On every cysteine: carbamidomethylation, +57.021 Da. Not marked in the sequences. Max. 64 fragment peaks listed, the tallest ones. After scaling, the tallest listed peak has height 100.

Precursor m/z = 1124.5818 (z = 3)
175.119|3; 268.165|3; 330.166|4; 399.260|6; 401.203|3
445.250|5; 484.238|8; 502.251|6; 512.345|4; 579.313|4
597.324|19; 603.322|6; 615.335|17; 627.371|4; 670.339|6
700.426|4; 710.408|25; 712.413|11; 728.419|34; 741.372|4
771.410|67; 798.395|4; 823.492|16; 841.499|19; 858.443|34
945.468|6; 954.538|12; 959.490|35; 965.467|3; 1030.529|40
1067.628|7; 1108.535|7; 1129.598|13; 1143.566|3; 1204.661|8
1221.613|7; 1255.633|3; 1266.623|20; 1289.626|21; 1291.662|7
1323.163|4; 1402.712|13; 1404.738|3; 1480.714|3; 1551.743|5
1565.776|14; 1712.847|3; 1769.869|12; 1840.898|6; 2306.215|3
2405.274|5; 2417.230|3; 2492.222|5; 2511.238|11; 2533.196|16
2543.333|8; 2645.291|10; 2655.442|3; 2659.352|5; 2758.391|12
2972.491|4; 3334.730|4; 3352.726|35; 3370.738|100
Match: EGISQEALHTQMLTAVQEISHLIEPLANAAR at M+1
Chance of being right: 0.25
Other candidates: EGISQEALHTQMLTAVQ[Deamidated]EISHLIEPLANAAR - 0.15; EGISQEALHTQ[Deamidated]MLTAVQEISHLIEPLANAAR - 0.15
Peak assignments for the first candidate:
175.119|3 <y1+>; 268.165|3 <?>; 330.166|4 <?>; 399.260|6 <?>; 401.203|3 <?>
445.250|5 <?>; 484.238|8 <?>; 502.251|6 <?>; 512.345|4 <?>; 579.313|4 <?>
597.324|19 <?>; 603.322|6 <?>; 615.335|17 <?>; 627.371|4 <?>; 670.339|6 <?>
700.426|4 <?>; 710.408|25 <?>; 712.413|11 <y7+>; 728.419|34 <?>; 741.372|4 <?>
771.410|67 <?>; 798.395|4 <?>; 823.492|16 <?>; 841.499|19 <?>; 858.443|34 <?>
945.468|6 <?>; 954.538|12 <y9+>; 959.490|35 <?>; 965.467|3 <b9+>; 1030.529|40 <?>
1067.628|7 <y10+>; 1108.535|7 <?>; 1129.598|13 <?>; 1143.566|3 <b21-H2O++>; 1204.661|8 <y11+>
1221.613|7 <?>; 1255.633|3 <?>; 1266.623|20 <?>; 1289.626|21 <?>; 1291.662|7 <?>
1323.163|4 <?>; 1402.712|13 <?>; 1404.738|3 <?>; 1480.714|3 <?>; 1551.743|5 <?>
1565.776|14 <?>; 1712.847|3 <?>; 1769.869|12 <?>; 1840.898|6 <?>; 2306.215|3 <?>
2405.274|5 <?>; 2417.230|3 <b22+>; 2492.222|5 <?>; 2511.238|11 <?>; 2533.196|16 <?>
2543.333|8 <y23+>; 2645.291|10 <?>; 2655.442|3 <?>; 2659.352|5 <b24+>; 2758.391|12 <?>
2972.491|4 <?>; 3334.730|4 <?>; 3352.726|35 <?>; 3370.738|100 <precursor+>

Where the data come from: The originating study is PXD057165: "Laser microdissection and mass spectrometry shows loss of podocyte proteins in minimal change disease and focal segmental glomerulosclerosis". Taxon: Homo sapiens. Proteins were subjected to digestion with trypsin. Spectra were acquired on Q Exactive.